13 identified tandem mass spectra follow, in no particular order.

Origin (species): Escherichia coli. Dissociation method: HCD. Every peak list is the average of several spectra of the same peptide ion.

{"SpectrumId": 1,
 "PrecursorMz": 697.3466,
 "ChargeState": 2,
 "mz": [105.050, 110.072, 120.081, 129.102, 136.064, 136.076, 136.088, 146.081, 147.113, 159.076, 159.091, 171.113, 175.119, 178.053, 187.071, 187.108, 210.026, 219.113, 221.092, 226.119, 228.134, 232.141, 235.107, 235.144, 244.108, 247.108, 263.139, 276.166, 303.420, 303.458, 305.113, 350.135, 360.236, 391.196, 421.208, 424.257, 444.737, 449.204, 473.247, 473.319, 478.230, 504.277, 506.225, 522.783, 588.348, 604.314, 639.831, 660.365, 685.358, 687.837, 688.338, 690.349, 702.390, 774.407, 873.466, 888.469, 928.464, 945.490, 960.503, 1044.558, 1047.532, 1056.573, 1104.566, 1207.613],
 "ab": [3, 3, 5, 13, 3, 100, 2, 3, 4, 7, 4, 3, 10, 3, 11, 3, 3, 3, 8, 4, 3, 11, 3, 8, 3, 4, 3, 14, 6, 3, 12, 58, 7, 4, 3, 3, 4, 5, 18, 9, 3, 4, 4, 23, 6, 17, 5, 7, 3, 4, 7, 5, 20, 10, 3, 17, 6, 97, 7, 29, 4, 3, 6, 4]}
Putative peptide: DAYVGWNDIKGR
P(correct): 0.99
Other contenders: none in contention
Share of listed intensity explained: 76%
Bond coverage: 11 of 11
Labelled peaks:
136.076 → imm. Y
159.076 → a_2
159.091 → imm. W
175.119 → y_1
187.071 → b_2
232.141 → y_2
235.107 → internal AY
235.144 → internal YV-CO
244.108 → internal GW
263.139 → internal YV
350.135 → b_3
360.236 → y_3
391.196 → internal AYVG
421.208 → a_4
444.737 → y_7^2
449.204 → b_4
473.247 → y_8^2
473.319 → y_4
478.230 → a_5
506.225 → b_5
522.783 → y_9^2
588.348 → y_5
604.314 → y_10^2
639.831 → y_11^2
685.358 → y_6-NH3
688.338 → prec-H2O^2
702.390 → y_6
888.469 → y_7
928.464 → y_8-NH3
945.490 → y_8
1044.558 → y_9
1207.613 → y_10

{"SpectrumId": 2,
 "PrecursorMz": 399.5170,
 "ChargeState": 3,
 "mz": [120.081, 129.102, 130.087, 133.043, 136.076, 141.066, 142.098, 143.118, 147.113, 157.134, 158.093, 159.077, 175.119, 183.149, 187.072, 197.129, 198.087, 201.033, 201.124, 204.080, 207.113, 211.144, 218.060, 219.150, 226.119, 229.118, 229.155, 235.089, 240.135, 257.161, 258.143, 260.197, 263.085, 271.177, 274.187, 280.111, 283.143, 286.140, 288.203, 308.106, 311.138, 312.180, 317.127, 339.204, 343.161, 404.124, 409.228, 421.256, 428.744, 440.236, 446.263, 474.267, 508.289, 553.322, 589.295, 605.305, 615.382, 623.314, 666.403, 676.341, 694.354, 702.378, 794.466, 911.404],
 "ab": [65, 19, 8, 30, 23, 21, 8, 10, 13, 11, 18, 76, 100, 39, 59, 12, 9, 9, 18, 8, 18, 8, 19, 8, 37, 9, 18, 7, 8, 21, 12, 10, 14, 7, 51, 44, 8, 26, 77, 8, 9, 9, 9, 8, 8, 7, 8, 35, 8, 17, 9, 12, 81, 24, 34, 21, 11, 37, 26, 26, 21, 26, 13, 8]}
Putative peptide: DAVGC(cam)ADSFVR
P(correct): 0.99
Other contenders: none in contention
Share of listed intensity explained: 51%
Bond coverage: 9 of 10
Taxon: Escherichia coli
Labelled peaks:
120.081 → imm. F
133.043 → imm. C(cam)
158.093 → y_1-NH3
159.077 → a_2
175.119 → y_1
187.072 → b_2
218.060 → internal GC(cam)
257.161 → y_2-NH3
258.143 → a_3
274.187 → y_2
286.140 → b_3
317.127 → internal VGC(cam)
343.161 → b_4
404.124 → internal GC(cam)AD
421.256 → y_3
508.289 → y_4
605.305 → y_5-H2O
623.314 → y_5
676.341 → y_6-H2O
694.354 → y_6
911.404 → y_8

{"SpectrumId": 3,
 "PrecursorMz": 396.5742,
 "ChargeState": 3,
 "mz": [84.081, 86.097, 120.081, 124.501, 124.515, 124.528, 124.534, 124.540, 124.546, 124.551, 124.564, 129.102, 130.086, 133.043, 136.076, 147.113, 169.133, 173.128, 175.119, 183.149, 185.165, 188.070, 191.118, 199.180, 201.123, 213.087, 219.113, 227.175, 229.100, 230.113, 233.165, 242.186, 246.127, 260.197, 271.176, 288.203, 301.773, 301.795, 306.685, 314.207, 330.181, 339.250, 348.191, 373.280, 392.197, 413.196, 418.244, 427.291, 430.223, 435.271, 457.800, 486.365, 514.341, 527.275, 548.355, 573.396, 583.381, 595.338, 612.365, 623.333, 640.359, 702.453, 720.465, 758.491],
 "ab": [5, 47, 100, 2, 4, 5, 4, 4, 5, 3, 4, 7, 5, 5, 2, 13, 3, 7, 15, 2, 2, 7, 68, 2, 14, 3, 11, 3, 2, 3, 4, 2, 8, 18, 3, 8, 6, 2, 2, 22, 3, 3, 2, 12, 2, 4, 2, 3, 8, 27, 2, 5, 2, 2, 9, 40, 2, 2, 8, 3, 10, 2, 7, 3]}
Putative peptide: C(cam)IRPIIFLR
P(correct): 0.99
Other contenders: none in contention
Share of listed intensity explained: 46%
Bond coverage: 8 of 8
Taxon: Escherichia coli
Labelled peaks:
86.097 → imm. L/I
120.081 → imm. F
133.043 → a_1
175.119 → y_1
199.180 → internal II-CO
227.175 → internal II
246.127 → a_2
271.176 → y_2-NH3
288.203 → y_2
413.196 → b_3-NH3
418.244 → y_3-NH3
430.223 → b_3
435.271 → y_3
457.800 → y_7^2
514.341 → y_8^2
527.275 → b_4
548.355 → y_4
612.365 → a_5
623.333 → b_5-NH3
640.359 → b_5
758.491 → y_6

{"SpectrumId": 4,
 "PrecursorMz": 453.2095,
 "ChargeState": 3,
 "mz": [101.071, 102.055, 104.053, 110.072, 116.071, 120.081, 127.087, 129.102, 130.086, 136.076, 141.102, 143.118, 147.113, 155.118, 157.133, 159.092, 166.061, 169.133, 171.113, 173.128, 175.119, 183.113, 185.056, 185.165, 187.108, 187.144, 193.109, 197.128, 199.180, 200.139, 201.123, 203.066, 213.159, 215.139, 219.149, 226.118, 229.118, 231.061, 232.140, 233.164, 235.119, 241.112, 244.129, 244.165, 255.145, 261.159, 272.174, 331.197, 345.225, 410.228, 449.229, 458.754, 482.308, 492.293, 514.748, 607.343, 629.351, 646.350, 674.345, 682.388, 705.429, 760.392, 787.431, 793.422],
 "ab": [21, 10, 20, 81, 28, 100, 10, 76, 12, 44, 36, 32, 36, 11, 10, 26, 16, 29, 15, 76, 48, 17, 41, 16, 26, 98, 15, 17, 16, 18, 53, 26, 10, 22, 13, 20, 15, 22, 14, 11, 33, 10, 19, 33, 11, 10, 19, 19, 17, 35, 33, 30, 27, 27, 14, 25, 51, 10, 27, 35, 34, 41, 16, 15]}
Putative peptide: DDVMHMHFIGR
P(correct): 0.99
Other contenders: none in contention
Share of listed intensity explained: 28%
Bond coverage: 9 of 10
Labelled peaks:
104.053 → imm. M
110.072 → imm. H
120.081 → imm. F
175.119 → y_1
203.066 → a_2
231.061 → b_2
232.140 → y_2
345.225 → y_3
449.229 → y_7^2
492.293 → y_4
514.748 → y_8^2
629.351 → y_5
760.392 → y_6

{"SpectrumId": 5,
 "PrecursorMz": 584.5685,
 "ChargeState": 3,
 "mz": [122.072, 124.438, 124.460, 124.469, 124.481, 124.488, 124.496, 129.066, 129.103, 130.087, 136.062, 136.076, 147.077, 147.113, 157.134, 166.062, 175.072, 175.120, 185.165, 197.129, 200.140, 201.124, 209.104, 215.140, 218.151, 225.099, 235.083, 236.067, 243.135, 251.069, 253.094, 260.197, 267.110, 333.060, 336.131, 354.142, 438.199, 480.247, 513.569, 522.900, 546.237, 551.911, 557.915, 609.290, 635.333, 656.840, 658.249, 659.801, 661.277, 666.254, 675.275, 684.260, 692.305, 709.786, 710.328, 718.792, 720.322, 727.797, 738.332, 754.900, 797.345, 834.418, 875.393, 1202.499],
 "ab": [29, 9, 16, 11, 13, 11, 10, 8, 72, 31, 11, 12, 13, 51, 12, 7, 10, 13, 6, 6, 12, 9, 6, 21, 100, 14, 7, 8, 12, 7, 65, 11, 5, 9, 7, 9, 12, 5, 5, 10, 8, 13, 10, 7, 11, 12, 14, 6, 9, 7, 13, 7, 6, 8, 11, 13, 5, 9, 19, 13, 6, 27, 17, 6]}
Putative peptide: DHTSDQLH(ph)EEFDAK
P(correct): 0.99
Other contenders: none in contention
Share of listed intensity explained: 47%
Bond coverage: 9 of 13
Taxon: Escherichia coli
Labelled peaks:
129.103 → y_1-H2O
130.087 → y_1-NH3
147.113 → y_1
200.140 → y_2-H2O
201.124 → y_2-NH3
218.151 → y_2
225.099 → a_2
235.083 → b_2-H2O
253.094 → b_2
336.131 → b_3-H2O
354.142 → b_3
480.247 → y_4
551.911 → prec-H3PO4^3
609.290 → y_5
666.254 → b_6-H2O
684.260 → b_6
720.322 → y_6-H2O
738.332 → y_6
797.345 → b_7

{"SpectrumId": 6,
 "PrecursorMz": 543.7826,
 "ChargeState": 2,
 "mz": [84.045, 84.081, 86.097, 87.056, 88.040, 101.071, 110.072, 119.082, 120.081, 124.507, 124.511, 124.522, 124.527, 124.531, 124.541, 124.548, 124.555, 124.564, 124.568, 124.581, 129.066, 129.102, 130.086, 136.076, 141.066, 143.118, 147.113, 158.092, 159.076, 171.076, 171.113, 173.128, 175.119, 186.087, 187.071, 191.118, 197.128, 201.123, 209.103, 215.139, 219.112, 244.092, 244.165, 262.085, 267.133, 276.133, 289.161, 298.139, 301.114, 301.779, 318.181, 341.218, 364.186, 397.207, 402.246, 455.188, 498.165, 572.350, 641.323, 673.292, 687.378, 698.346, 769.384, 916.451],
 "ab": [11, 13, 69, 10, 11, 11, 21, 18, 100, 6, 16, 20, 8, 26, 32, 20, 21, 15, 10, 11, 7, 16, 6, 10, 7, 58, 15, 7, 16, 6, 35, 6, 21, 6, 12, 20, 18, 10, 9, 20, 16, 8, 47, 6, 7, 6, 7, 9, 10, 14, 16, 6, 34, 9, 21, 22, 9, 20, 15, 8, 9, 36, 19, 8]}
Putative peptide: AVFAGPANDPK
P(correct): 0.99
Other contenders: none in contention
Share of listed intensity explained: 38%
Bond coverage: 6 of 10
Taxon: Escherichia coli
Labelled peaks:
84.081 → imm. K-NH3
87.056 → imm. N
88.040 → imm. D
120.081 → imm. F
129.102 → y_1-H2O
130.086 → y_1-NH3
143.118 → a_2
147.113 → y_1
171.113 → b_2
244.165 → y_2
276.133 → internal FAG
301.114 → internal AND
318.181 → b_3
641.323 → y_6
698.346 → y_7
769.384 → y_8
916.451 → y_9

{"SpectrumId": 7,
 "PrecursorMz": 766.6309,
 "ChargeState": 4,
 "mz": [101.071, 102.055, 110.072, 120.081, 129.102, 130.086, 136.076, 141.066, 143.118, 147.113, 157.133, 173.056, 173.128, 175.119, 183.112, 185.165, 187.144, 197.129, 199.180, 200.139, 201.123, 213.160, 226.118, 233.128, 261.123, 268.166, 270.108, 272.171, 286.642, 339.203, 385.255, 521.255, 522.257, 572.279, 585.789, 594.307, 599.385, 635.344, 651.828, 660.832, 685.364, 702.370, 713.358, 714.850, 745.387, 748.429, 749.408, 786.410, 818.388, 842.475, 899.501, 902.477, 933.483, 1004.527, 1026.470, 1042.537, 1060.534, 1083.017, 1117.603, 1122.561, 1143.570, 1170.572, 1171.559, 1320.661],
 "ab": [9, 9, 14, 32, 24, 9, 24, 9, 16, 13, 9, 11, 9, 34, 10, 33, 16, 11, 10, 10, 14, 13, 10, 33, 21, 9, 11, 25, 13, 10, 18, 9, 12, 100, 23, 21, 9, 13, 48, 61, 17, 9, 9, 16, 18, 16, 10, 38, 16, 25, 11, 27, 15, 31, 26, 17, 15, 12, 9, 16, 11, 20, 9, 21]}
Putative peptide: ASEEPGIISTHLHADGSYGELLTLPNADR
P(correct): 0.90
Other contenders: none in contention
Share of listed intensity explained: 29%
Bond coverage: 7 of 28
Taxon: Escherichia coli
Labelled peaks:
102.055 → imm. E
110.072 → imm. H
136.076 → imm. Y
141.066 → b_2-H2O
175.119 → y_1
268.166 → internal PGI
270.108 → b_3-H2O
286.642 → y_5^2
572.279 → y_5
685.364 → y_6
713.358 → b_14-H2O^2
786.410 → y_7
899.501 → y_8
1026.470 → b_20^2
1083.017 → b_21^2
1122.561 → b_11

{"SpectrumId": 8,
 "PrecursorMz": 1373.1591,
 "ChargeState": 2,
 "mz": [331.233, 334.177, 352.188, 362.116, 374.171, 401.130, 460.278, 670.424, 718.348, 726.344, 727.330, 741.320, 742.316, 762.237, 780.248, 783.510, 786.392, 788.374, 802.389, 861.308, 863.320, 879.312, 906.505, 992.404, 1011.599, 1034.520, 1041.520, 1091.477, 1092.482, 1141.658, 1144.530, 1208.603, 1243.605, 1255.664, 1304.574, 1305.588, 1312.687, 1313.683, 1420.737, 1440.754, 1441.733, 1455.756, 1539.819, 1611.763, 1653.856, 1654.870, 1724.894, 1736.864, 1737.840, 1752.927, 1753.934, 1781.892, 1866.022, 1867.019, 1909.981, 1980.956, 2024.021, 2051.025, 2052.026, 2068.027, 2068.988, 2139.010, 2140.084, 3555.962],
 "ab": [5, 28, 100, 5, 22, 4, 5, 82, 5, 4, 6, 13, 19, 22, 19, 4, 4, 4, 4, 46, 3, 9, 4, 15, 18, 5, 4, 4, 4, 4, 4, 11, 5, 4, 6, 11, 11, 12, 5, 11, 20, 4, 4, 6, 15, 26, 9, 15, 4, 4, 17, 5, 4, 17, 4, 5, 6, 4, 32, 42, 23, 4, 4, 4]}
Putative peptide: C(pyrocam)AFSDDTVIVN(deam)VQGDEPMIPATIIR
P(correct): 0.99
Other contenders: none in contention
Share of listed intensity explained: 43%
Bond coverage: 12 of 24
Taxon: Escherichia coli
Labelled peaks:
362.116 → b_3
670.424 → y_6
762.237 → b_7-H2O
780.248 → b_7
783.510 → y_7
861.308 → b_8-H2O
879.312 → b_8
992.404 → b_9
1011.599 → y_9
1091.477 → b_10
1092.482 → b_10 iso1
1255.664 → y_11
1305.588 → b_12
1312.687 → y_12
1313.683 → y_12 iso1
1440.754 → y_13
1539.819 → y_14
1654.870 → y_15
1736.864 → y_16-NH3
1737.840 → y_16-NH3 iso1
1753.934 → y_16
1867.019 → y_17

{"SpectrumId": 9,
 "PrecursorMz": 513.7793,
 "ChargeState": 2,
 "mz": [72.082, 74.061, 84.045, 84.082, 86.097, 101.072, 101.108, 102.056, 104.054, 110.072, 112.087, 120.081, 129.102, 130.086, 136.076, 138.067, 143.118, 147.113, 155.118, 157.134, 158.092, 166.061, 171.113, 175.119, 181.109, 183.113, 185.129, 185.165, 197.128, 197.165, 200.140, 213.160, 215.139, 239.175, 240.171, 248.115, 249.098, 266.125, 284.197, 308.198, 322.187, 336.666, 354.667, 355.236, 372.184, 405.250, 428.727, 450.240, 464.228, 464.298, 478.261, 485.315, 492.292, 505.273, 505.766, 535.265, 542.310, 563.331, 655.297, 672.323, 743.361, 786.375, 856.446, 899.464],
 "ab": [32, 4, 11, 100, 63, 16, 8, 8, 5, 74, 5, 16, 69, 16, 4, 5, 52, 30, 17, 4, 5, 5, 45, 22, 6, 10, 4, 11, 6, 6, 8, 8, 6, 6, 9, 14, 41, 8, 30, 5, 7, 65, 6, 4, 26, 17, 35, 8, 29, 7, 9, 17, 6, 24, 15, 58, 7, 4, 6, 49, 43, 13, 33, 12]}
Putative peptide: AVLAHAGMTR
P(correct): 0.99
Other contenders: none in contention
Share of listed intensity explained: 58%
Bond coverage: 7 of 9
Taxon: Escherichia coli
Labelled peaks:
72.082 → imm. V
74.061 → imm. T
86.097 → imm. L/I
104.054 → imm. M
110.072 → imm. H
112.087 → imm. R-NH3
143.118 → a_2
157.134 → internal LA-CO
158.092 → y_1-NH3
171.113 → b_2
175.119 → y_1
185.129 → internal LA
185.165 → internal VL-CO
213.160 → internal VL
266.125 → internal HAG
284.197 → b_3
322.187 → internal LAH
336.666 → y_6^2
355.236 → b_4
372.184 → y_7^2
428.727 → y_8^2
464.228 → y_4
464.298 → a_5
478.261 → y_9^2
492.292 → b_5
535.265 → y_5
563.331 → b_6
655.297 → y_6-NH3
672.323 → y_6
743.361 → y_7
856.446 → y_8

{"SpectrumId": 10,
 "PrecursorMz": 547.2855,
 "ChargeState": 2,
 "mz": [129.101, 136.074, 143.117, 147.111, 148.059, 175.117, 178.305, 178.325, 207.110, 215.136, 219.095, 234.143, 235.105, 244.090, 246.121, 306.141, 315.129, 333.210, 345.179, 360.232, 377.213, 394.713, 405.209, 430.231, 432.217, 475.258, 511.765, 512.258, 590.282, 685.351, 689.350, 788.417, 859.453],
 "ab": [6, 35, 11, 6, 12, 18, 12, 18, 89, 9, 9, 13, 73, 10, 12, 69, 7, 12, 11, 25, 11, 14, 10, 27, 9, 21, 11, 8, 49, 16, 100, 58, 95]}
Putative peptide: AYAVVDDGKR
P(correct): 0.99
Other contenders: none in contention
Share of listed intensity explained: 82%
Bond coverage: 8 of 9
Taxon: Escherichia coli
Labelled peaks:
136.074 → imm. Y
175.117 → y_1
207.110 → a_2
235.105 → b_2
306.141 → b_3
345.179 → y_6^2
360.232 → y_3
377.213 → a_4
394.713 → y_7^2
405.209 → b_4
430.231 → y_8^2
475.258 → y_4
511.765 → y_9^2
512.258 → y_9^2 iso1
590.282 → y_5
689.350 → y_6
788.417 → y_7
859.453 → y_8

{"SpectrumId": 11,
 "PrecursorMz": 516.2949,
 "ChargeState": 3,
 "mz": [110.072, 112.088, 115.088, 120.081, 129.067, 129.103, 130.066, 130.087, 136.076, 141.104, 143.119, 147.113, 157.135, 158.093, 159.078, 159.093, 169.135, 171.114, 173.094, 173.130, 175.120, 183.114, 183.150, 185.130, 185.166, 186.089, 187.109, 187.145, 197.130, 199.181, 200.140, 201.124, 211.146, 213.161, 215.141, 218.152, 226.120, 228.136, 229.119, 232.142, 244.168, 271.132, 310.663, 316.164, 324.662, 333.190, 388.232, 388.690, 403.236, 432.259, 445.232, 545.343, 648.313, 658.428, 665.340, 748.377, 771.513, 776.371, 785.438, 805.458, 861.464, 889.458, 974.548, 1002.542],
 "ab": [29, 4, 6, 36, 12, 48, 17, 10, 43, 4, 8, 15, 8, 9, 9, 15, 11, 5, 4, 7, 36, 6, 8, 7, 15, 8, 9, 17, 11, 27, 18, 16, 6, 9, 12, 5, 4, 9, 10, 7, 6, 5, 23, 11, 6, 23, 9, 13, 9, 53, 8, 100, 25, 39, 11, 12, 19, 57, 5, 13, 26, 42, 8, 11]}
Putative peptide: AREAGYQLIIVTGR
P(correct): 0.99
Other contenders: none in contention
Share of listed intensity explained: 58%
Bond coverage: 8 of 13
Taxon: Escherichia coli
Labelled peaks:
112.088 → imm. R-NH3
129.067 → internal AG
136.076 → imm. Y
158.093 → y_1-NH3
159.078 → internal TG
173.130 → internal VT-CO
175.120 → y_1
183.114 → internal VT-H2O
185.166 → internal IV-CO
201.124 → internal VT
213.161 → internal IV
232.142 → y_2
316.164 → y_3-NH3
324.662 → b_6^2
333.190 → y_3
388.690 → b_7^2
432.259 → y_4
445.232 → b_8^2
545.343 → y_5
648.313 → b_6
658.428 → y_6
748.377 → a_7
771.513 → y_7
776.371 → b_7
861.464 → a_8
889.458 → b_8
974.548 → a_9
1002.542 → b_9

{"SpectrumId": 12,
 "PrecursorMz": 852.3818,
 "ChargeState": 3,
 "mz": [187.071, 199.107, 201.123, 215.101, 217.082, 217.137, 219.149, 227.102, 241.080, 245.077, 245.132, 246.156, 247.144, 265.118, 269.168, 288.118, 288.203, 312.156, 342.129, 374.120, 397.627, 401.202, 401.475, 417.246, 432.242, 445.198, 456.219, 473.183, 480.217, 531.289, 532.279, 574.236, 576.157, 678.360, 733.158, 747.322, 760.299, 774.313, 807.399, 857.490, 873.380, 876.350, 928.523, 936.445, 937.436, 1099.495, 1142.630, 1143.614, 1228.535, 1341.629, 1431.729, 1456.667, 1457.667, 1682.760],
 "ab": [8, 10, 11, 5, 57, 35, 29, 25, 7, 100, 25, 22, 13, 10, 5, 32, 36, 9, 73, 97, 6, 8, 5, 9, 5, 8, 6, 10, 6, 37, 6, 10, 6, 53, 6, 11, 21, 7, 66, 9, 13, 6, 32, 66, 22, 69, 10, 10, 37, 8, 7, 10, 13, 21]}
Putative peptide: DEEVTGELPEDLEYEEFNEIR
P(correct): 0.99
Other contenders: none in contention
Share of listed intensity explained: 75%
Bond coverage: 15 of 20
Taxon: Escherichia coli
Labelled peaks:
187.071 → internal GE
199.107 → internal PE-CO
201.123 → internal VT
217.082 → a_2
227.102 → internal PE
245.077 → b_2
288.118 → internal TGE
288.203 → y_2
342.129 → internal PED
374.120 → b_3
401.202 → internal TGEL
417.246 → y_3
445.198 → a_4
473.183 → b_4
531.289 → y_4
574.236 → b_5
678.360 → y_5
747.322 → internal PEDLEY
760.299 → b_7
807.399 → y_6
873.380 → b_8
936.445 → y_7
937.436 → y_7 iso1
1099.495 → b_10
1228.535 → y_9
1341.629 → y_10
1682.760 → y_13

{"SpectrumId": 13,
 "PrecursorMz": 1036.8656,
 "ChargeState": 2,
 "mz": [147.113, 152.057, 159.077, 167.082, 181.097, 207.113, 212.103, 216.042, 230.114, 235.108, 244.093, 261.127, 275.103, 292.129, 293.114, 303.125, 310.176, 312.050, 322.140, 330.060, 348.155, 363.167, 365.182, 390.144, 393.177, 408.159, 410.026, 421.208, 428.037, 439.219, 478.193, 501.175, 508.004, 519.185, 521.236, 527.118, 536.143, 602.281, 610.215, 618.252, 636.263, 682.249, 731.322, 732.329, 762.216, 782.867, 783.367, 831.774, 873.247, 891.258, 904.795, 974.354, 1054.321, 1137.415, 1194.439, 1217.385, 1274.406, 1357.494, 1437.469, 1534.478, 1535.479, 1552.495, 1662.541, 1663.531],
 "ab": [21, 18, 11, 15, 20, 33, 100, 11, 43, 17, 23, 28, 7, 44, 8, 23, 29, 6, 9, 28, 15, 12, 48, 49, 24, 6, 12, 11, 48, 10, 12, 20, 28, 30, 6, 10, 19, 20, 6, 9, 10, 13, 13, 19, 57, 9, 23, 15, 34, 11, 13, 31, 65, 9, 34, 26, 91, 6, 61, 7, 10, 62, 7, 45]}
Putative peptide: ASAYQDYGYYEY(ph)EY(ph)K
P(correct): 0.95
Other contenders: none in contention
Share of listed intensity explained: 68%
Bond coverage: 13 of 14
Taxon: Escherichia coli
Labelled peaks:
147.113 → y_1
159.077 → b_2
207.113 → internal AY-CO
212.103 → b_3-H2O
216.042 → imm. Y(ph)
230.114 → b_3
235.108 → internal AY
244.093 → internal QD
275.103 → internal YE-H2O
292.129 → internal YQ
293.114 → internal YE
322.140 → internal SAY
363.167 → internal AYQ
365.182 → a_4
390.144 → y_2
393.177 → b_4
478.193 → internal AYQD
501.175 → y_3-H2O
519.185 → y_3
521.236 → b_5
536.143 → internal YEY(ph)
618.252 → b_6-H2O
636.263 → b_6
762.216 → y_4
831.774 → y_11-H2O^2
873.247 → y_5-H2O
891.258 → y_5
1054.321 → y_6
1217.385 → y_7
1274.406 → y_8
1437.469 → y_9
1534.478 → y_10-H2O
1535.479 → y_10-NH3
1552.495 → y_10
1662.541 → y_11-H2O
1663.531 → y_11-NH3